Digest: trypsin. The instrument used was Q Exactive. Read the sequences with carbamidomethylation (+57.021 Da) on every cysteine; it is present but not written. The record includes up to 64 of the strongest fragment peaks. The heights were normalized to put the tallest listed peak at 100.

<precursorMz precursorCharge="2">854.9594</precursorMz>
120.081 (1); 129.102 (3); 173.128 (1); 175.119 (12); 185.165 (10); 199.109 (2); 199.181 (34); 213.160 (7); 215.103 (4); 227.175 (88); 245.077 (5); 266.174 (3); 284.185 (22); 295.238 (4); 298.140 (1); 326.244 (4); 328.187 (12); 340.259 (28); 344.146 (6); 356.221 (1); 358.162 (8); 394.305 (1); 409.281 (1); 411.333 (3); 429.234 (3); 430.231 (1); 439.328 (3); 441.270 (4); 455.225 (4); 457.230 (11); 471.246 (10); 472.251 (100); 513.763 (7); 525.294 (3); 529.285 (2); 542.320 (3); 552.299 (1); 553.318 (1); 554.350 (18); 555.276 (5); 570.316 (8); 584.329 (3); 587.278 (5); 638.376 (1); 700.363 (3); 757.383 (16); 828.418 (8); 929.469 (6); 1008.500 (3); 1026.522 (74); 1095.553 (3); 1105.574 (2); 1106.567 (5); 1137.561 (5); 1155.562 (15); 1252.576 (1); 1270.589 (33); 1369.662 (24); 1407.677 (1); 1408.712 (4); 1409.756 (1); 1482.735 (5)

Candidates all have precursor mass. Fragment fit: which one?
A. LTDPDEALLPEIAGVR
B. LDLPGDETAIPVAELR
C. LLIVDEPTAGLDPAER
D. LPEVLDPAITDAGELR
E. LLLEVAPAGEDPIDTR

The answer is C, LLIVDEPTAGLDPAER.

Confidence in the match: 99%
Peak assignments:
y1	175.119
int IV-CO	185.165
int PT	199.109
a2	199.181
int IV	213.160
int VD	215.103
b2	227.175
int DE	245.077
int PAE	298.140
int LIV	326.244
int IVD	328.187
b3	340.259
int VDE	344.146
a4	411.333
b4	439.328
int LIVD	441.270
y4-NH3	455.225
int IVDE	457.230
y4	472.251
y10++	513.763
b5	554.350
int PTAGLD	555.276
y5	587.278
y6	700.363
y7	757.383
y8	828.418
y9	929.469
y10	1026.522
y11-H2O	1137.561
y11	1155.562
y12-H2O	1252.576
y12	1270.589
y13	1369.662
y14	1482.735